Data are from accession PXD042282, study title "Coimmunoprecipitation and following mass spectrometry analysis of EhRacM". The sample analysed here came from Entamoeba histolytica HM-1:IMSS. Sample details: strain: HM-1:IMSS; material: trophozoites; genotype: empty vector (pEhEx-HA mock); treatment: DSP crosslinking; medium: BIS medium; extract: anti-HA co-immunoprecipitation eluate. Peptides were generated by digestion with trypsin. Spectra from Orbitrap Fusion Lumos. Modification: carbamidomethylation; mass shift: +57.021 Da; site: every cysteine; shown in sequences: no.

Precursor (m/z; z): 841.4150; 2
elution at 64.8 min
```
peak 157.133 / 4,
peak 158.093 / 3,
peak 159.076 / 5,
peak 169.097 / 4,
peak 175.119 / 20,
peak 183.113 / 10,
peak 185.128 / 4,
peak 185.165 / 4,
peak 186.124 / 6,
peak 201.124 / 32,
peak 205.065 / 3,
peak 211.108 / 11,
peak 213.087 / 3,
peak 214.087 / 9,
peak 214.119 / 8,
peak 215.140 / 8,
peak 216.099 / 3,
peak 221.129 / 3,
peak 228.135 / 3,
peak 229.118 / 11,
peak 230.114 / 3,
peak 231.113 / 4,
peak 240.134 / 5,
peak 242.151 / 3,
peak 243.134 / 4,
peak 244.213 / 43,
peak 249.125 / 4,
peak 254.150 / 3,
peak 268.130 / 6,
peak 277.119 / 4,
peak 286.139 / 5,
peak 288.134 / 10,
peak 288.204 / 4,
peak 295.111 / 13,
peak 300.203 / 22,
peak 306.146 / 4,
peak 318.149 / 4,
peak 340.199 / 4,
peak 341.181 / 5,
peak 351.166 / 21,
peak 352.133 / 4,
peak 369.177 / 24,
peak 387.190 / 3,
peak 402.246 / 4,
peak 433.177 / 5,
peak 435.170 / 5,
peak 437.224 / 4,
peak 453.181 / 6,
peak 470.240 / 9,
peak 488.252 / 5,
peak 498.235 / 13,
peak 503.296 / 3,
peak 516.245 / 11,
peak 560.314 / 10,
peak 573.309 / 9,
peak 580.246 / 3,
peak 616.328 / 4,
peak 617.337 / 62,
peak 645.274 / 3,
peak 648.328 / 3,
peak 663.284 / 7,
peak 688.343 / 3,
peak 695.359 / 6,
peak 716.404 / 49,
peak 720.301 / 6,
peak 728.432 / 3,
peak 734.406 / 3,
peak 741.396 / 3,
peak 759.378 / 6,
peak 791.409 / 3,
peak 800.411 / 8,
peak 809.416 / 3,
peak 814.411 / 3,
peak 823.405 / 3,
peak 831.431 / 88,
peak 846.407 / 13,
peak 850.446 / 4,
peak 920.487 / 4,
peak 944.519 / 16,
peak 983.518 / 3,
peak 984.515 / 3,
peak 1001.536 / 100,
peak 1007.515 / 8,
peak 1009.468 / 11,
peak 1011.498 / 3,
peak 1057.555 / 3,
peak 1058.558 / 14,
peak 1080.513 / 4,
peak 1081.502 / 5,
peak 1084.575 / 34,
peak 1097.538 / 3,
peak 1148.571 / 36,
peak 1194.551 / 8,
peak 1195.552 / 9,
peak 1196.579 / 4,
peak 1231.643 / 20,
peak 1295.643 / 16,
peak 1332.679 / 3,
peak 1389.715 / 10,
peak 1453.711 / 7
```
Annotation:
mz,ion
175.119,y1 +R
288.204,y2 +L
402.246,y3 +N
503.296,y4 +T
560.314,y5 +G
617.337,y6 +G
716.404,y7 +V
831.431,y8 +D
944.519,y9 +I
1001.536,y10 +G
1148.571,y11 +M[Oxidation]
1295.643,y12 +F
648.328,y12(2+)
1453.711,y14 +GT
229.118,b2 +EV
286.139,b3 +G
387.190,b4 +T
158.093,y1-NH3
814.411,y8-NH3
983.518,y10-H2O
984.515,y10-NH3
1084.575,y11-CH4SO
1231.643,y12-CH4SO
616.328,y12-CH4SO(2+)
1389.715,y14-CH4SO
211.108,b2-H2O
268.130,b3-H2O
369.177,b4-H2O
516.245,b5-H2O
663.284,b6-H2O
720.301,b7-H2O
201.124,a2
809.416,prec-CH4SO(2+)
159.076,int(GT)
205.065,int(M[Oxidation]G)
214.119,int(VGG)
216.099,int(TN)
221.129,int(TF-CO)
228.135,int(NL)
231.113,int(TF-H2O)
249.125,int(TF)
288.134,int(GTF-H2O)
295.111,int(FM[Oxidation])
306.146,int(GTF)
318.149,int(M[Oxidation]GI)
352.133,int(FM[Oxidation]G)
433.177,int(M[Oxidation]GID)
453.181,int(GTFM[Oxidation])
Proposed sequence: EVGTFM[Oxidation]GIDVGGTNLR
Chance of being right: 99%
Modifications: oxidation on M6; Chemical formula: C71H116N20O25S; Calculated monoisotopic mass: 1680.8141 Da; Error: +0.8 ppm; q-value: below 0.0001; Measured neutral mass: 1680.815 Da; Stretches of unproven order: E1-V2